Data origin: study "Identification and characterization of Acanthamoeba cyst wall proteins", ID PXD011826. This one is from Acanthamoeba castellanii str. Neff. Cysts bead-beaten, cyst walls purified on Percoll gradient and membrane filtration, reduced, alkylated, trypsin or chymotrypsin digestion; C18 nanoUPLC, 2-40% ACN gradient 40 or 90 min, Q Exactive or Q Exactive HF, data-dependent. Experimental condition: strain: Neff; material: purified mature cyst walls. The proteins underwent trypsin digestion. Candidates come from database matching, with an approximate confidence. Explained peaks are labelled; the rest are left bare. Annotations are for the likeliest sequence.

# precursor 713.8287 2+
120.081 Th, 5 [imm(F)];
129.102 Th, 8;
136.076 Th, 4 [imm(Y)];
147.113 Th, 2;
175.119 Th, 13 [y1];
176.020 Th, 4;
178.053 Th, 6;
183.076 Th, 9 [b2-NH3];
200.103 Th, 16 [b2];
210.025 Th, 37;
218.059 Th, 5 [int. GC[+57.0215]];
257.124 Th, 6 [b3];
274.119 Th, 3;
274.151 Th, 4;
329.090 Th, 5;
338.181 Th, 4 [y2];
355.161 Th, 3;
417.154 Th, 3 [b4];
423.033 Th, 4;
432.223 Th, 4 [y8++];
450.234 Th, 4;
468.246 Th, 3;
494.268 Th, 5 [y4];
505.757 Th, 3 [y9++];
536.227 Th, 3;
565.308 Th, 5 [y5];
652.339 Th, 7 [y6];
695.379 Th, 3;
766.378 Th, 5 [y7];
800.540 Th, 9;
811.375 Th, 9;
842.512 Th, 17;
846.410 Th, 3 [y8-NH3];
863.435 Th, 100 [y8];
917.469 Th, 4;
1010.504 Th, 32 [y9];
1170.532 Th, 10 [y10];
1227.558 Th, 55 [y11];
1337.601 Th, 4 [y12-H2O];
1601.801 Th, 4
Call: AQGC[+57.0215]FPNSAGVYR - 0.99
Modified residues: carbamidomethylation on C4; Formula: C61H91N19O19S; Mass error: -2.2 ppm; Explained intensity: 69%; From protein: Uncharacterized protein (ACA1_083920, L8GYL6); Species: Acanthamoeba castellanii; Termini: one end was not made by the enzyme; Order not shown by the fragments: A1-Q2, G10-V11